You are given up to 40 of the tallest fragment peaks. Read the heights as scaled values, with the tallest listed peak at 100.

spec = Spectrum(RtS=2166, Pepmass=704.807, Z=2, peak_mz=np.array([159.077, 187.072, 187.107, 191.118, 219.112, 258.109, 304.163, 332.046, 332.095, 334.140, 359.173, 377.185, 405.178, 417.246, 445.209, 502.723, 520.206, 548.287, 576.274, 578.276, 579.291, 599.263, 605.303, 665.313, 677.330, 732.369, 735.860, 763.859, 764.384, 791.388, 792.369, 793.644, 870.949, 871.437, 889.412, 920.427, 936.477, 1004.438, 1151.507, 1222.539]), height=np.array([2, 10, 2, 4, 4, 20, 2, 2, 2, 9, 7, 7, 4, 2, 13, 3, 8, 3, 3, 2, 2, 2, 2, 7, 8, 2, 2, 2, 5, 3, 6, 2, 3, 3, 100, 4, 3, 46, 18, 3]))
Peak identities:
m/z 304.163: y2 +ER
m/z 417.246: y3 +I
m/z 548.287: y4 +M
m/z 677.330: y5 +E
m/z 889.412: y7 +PD
m/z 445.209: y7²⁺
m/z 1004.438: y8 +D
m/z 502.723: y8²⁺
m/z 1151.507: y9 +F
m/z 1222.539: y10 +A
m/z 187.072: b2 +AD
m/z 258.109: b3 +A
m/z 405.178: b4 +F
m/z 520.206: b5 +D
m/z 159.077: a2
m/z 377.185: a4
m/z 191.118: int. AF-CO
m/z 219.112: int. AF
m/z 334.140: int. DAF
Peptide call: ADAFDPDEMIER
Conf.: very strong
Runners-up: none found
Elemental formula: C59H89N15O23S
Theoretical neutral mass: 1407.5976 Da
Intensity explained: 81%
Bond coverage: 8 of 11
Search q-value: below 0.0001
Protein match: Uncharacterized protein (FEAC_24330, A0A0D8FU85)
Species: Ferrimicrobium acidiphilum
Precursor neutral mass: 1407.599 Da
Order not shown by the fragments: A1-D2, P6-D7, E11-R12

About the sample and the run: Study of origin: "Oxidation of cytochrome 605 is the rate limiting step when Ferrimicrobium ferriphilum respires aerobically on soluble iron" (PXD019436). The origin of the sample is Ferrimicrobium acidiphilum DSM 19497. Recorded for this sample: strain: DSM 19497; material: cells. Peptides were produced with trypsin as the protease. Data were collected with HCD fragmentation on Orbitrap Fusion.